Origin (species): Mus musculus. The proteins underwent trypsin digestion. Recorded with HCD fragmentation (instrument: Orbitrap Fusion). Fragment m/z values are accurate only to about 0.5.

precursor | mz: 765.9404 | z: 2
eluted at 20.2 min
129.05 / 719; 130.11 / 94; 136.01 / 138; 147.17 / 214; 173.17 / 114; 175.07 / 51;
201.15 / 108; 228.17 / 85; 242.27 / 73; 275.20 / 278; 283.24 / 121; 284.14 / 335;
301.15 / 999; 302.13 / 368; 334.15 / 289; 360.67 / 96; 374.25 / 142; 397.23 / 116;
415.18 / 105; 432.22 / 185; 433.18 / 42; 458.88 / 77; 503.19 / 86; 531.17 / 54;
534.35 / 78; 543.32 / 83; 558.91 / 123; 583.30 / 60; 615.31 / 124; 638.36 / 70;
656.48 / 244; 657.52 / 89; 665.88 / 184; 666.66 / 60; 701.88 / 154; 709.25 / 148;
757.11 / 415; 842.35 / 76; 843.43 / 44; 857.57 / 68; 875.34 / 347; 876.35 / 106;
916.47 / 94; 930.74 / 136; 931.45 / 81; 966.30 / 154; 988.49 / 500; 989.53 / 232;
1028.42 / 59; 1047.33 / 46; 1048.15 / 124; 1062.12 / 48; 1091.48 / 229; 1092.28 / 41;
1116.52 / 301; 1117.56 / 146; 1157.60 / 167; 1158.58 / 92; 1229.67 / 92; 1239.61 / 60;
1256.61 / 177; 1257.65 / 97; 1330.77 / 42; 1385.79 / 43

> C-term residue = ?
K, lysine.

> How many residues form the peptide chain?
It contains 13 residues.

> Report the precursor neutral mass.
The value is 1529.866 Da, the product of (m/z − 1.00728) and 2.

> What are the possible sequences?
LSTLKIENEEVKK
Certainty: very high, 99%

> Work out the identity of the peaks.
y1-H2O 129.05, y1 147.17, a2 173.17, b2 201.15, y2 275.20, b3-H2O 284.14, y3 374.25, b4-H2O 397.23, b4 415.18, y4 503.19, b5 543.32, y9^2+ 558.91, y5-NH3 or y10^2+ 615.31, b6-H2O 638.36, b6 656.48, b6 isotope 657.52, y11^2+ 665.88, precursor-H2O^2+ 757.11, y7 875.34, y7 isotope 876.35, y8 988.49, y8 isotope 989.53, b9 1028.42, y9 1116.52, y9 isotope 1117.56, b10 1157.60, b10 isotope 1158.58, y10 1229.67, b11-NH3 1239.61, b11 1256.61, b11 isotope 1257.65, y11 1330.77

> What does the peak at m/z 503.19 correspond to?
The peak at m/z 503.19 is y4: the last 4 residues (EVKK), charge 1+.